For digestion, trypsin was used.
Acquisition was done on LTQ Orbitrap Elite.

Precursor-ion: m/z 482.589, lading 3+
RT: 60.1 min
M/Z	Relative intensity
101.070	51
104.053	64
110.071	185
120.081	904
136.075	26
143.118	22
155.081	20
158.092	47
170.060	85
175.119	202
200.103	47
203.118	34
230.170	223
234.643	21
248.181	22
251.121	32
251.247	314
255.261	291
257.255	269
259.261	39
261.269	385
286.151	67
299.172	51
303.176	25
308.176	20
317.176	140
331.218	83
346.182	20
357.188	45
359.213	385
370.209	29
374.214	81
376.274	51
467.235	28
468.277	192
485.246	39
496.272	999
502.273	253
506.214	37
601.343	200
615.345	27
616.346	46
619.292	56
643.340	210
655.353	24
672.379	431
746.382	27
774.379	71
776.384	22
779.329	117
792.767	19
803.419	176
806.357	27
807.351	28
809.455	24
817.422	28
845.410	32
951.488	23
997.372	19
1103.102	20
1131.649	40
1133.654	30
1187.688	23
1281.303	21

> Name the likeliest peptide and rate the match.
(tmt)-EHFMAVQAQR (very strong, 99%)

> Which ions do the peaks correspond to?
101.07 imm(Q)
104.05 imm(M)
110.07 imm(H)
120.08 imm(F)
158.09 y1-NH3
175.12 y1
200.10 int. QA
230.17 intact tag
286.15 y2-NH3
299.17 int. AVQ
303.18 y2
331.22 a1
357.19 y3-NH3
359.21 b1
370.21 int. AVQA
374.21 y3
467.24 y8-NH3^2+
468.28 a2
485.25 y4-NH3
496.27 b2
502.27 y4
601.34 y5
615.35 a3
643.34 b3
655.35 y6-NH3
672.38 y6
746.38 a4
774.38 b4
803.42 y7
817.42 a5
845.41 b5

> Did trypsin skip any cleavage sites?
Missed sites: 0.

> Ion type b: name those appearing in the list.
b1, b2, b3, b4 and b5.

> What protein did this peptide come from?
Cilia- and flagella-associated protein 45 (MGAL_10B036346, A0A8B6EZW6), residues 442 to 451.